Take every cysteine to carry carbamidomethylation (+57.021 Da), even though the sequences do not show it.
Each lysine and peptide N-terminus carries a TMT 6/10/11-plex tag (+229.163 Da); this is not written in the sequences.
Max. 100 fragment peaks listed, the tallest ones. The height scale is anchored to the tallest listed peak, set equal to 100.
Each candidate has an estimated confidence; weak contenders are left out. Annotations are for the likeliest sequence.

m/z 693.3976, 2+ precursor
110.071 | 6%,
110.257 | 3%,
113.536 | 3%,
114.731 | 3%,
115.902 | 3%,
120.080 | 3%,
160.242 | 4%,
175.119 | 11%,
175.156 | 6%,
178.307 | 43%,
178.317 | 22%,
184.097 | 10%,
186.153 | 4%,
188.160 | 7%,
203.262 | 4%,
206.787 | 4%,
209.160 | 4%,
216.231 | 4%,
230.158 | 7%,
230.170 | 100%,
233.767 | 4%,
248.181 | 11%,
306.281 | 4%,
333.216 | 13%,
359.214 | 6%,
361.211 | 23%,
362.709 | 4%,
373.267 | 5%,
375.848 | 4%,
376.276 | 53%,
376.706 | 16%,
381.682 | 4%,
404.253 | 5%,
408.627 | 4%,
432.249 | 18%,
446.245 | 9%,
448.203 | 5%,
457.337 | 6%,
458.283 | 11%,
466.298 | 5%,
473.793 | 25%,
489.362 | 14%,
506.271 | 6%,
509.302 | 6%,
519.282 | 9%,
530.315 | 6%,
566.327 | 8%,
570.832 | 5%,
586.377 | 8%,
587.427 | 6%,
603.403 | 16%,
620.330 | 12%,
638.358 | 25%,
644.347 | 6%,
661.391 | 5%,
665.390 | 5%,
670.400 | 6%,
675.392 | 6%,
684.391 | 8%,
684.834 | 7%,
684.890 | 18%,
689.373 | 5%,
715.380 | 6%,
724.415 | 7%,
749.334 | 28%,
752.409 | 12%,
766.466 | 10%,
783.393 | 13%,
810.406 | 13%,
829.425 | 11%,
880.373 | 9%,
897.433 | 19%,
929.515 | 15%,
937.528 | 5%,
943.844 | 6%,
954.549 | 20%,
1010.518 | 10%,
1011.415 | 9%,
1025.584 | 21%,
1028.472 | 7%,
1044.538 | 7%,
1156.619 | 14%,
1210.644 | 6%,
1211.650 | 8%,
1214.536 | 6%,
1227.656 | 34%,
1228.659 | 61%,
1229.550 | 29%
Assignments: intact tag at 230.170, a1 at 333.216, b1 at 361.211, y1 at 376.276, a2 at 404.253, b2 at 432.249, y2 at 489.362, b3 at 519.282, y3-NH3 at 586.377, y3 at 603.403, b4 at 620.330, precursor-H2O++ at 684.391, precursor-NH3++ at 684.890, y4 at 766.466, b5 at 783.393, b6 at 897.433, y6-NH3 at 937.528, y6 at 954.549, b7 at 1010.518, y7 at 1025.584
Ranked matches:
* MASTYNLK (confident, 99%)
Modifications: only the fixed ones
Formula: C56[13C]8H106N12[15N]2O17S
Theoretical neutral mass: 1384.7790 Da
Intensity explained: 37%
Backbone bonds with an ion: 7 of 7
Precursor neutral mass: 1384.781 Da
Peptide ends: one end was not made by the enzyme

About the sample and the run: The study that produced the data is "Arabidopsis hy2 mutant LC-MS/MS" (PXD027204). Source species: Arabidopsis thaliana. Sample details: strain: Col-4; material: seedlings; genotype: wild type; medium: half-strength Murashige and Skoog, 1% sucrose, agar; fraction: 5. The proteins were cleaved with trypsin. The spectra come from Orbitrap Fusion Lumos, and fragmentation was by HCD.